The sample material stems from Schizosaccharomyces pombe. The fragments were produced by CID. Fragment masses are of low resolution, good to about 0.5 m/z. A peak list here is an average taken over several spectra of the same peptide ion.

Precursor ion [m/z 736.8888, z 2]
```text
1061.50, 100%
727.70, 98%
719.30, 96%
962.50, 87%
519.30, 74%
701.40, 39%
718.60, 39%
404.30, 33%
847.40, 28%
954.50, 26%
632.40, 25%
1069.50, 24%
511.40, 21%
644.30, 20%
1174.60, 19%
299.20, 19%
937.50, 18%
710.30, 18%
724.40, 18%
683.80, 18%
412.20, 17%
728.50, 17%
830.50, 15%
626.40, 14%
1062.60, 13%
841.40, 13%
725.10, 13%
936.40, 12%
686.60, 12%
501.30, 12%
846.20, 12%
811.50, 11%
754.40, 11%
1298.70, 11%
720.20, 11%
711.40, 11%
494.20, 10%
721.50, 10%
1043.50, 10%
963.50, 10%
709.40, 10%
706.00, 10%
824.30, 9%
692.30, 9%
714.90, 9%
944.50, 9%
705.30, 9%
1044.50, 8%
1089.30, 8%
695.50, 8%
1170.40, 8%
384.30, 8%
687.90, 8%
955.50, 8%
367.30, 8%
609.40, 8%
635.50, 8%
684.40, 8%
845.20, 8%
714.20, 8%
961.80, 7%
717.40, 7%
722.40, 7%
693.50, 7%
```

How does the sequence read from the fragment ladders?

The precursor appears at m/z 736.8888 with charge 2+; its neutral mass is 1471.763 Da.

y-ion ladder, read starting at the C-terminus, from H2O plus a proton (19.018):
y? 404.30: +385.28 = an unassigned stretch
y? 519.30: +115.00 = D
y? 632.40: +113.10 = L/I
y? 719.30: +86.90 = S
y? 847.40: +128.10 = K/Q
y? 962.50: +115.10 = D
y? 1061.50: +99.00 = V
y? 1174.60: +113.10 = L/I
Whole peptide (MH+) minus the last y ion: 298.17 = an unassigned stretch

Start at 1.007 (a proton) and follow the b series from the N-terminus:
b? 299.20: +298.19 = an unassigned stretch
b? 412.20: +113.00 = L/I
b? 511.40: +99.20 = V
b? 626.40: +115.00 = D
b? 754.40: +128.00 = K/Q
b? 841.40: +87.00 = S
b? 954.50: +113.10 = L/I
b? 1069.50: +115.00 = D
b? 1298.70: +229.20 = a gap that may be D + N, or K/Q + T (this step gives no order)
Delta mass, final b ion to full peptide (MH+ minus water): 156.06 = R

Sequence with mass gaps: <gap 298.19>LVD(K/Q)SLD<gap 229.20>R. L is written for L/I.

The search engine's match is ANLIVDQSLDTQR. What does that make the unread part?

298.19 Da is ANL, whose residues add up to 298.164.
229.20 Da is TQ, whose residues add up to 229.106.
The peptide's calculated mass is 1471.763 Da.

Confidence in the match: confident, 99%
Ions assigned:
b3 299.20
a4 384.30
y3 404.30
b4 412.20
y4-H2O 501.30
b5 511.40
y4 519.30
b6-NH3 609.40
b6 626.40
y5 632.40
y11-H2O^2 635.50
y11^2 644.30
y12^2 701.40
y6 719.30
y6 isotope 720.20
p-H2O^2 727.70
b7 754.40
b8 841.40
y7 847.40
b9-NH3 937.50
y8-H2O 944.50
b9 954.50
b9 isotope 955.50
y8 962.50
y8 isotope 963.50
y9-H2O 1043.50
y9 1061.50
y9 isotope 1062.60
b10 1069.50
y10 1174.60
b12 1298.70